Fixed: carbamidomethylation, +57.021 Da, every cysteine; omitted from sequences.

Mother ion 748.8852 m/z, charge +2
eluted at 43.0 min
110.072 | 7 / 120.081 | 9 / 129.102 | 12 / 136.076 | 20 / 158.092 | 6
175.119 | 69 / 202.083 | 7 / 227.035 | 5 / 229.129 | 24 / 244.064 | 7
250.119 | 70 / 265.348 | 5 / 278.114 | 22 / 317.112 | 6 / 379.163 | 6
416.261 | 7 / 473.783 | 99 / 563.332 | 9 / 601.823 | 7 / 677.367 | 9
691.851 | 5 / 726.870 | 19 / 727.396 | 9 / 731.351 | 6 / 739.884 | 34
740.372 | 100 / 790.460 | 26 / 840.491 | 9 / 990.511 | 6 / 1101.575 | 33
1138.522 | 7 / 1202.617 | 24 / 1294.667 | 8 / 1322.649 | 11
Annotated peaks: 175.119 y1 +R, 416.261 y4 +GLA, 563.332 y5 +F, 677.367 y6 +N, 790.460 y7 +L, 473.783 y8^2+ +R, 691.851 y12^2+, 278.114 b2 +NY, 379.163 b3 +T, 1138.522 b10, 1322.649 b12 +LA, 158.092 y1-NH3, 229.129 y2-NH3, 1101.575 y10-NH3, 1202.617 y11-NH3, 601.823 y11-NH3^2+, 250.119 a2, 739.884 parent-H2O^2+, 740.372 parent-NH3^2+, 120.081 imm. F, 136.076 imm. Y
Top candidate: NYTGDRLNFGLAR (confidence 99%)
Chemical formula: C65H101N21O20
Calculated mass: 1495.7532 Da
Precursor mass error: +1.8 ppm
Matched intensity: 85%
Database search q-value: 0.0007
Protein match: Triokinase/FMN cyclase (TKFC, Q3LXA3)
Location: 110-122
Taxon: Homo sapiens
Order taken from the database: G4-D5, L11-A12

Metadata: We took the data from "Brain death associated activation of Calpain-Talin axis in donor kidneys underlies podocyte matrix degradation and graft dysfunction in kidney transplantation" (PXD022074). The sample material stems from Homo sapiens. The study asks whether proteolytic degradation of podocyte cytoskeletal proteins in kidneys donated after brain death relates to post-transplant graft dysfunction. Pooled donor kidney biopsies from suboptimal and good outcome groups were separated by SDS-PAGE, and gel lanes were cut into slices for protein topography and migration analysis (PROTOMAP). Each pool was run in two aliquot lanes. Digestion protease: trypsin. The experiment used Q Exactive HF as its mass spectrometer.